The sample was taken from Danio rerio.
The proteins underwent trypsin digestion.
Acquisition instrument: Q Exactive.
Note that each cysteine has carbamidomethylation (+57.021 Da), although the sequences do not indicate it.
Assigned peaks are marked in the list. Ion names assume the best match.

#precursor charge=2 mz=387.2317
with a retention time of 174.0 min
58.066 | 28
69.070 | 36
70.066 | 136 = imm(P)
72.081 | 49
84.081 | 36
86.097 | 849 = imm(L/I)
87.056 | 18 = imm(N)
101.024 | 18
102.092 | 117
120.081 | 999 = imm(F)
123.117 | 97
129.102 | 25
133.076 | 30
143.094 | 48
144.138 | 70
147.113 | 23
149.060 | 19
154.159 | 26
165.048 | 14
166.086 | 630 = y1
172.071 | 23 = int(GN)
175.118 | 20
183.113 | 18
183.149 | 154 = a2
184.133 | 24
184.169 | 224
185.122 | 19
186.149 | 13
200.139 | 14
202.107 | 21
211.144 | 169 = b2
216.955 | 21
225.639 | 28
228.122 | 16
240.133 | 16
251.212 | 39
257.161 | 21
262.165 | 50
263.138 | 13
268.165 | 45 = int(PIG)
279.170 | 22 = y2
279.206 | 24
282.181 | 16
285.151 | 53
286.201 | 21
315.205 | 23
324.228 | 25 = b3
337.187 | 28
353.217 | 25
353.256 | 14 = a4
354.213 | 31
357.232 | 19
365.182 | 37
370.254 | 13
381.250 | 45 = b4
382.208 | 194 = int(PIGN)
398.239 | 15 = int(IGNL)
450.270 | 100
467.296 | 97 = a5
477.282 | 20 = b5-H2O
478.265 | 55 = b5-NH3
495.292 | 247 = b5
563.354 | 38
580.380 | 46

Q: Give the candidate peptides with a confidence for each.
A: IPIGNLF (95%)

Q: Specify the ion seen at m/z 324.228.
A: That's b3 at m/z 324.228, in other words the first 3 residues (IPI), charge 1+.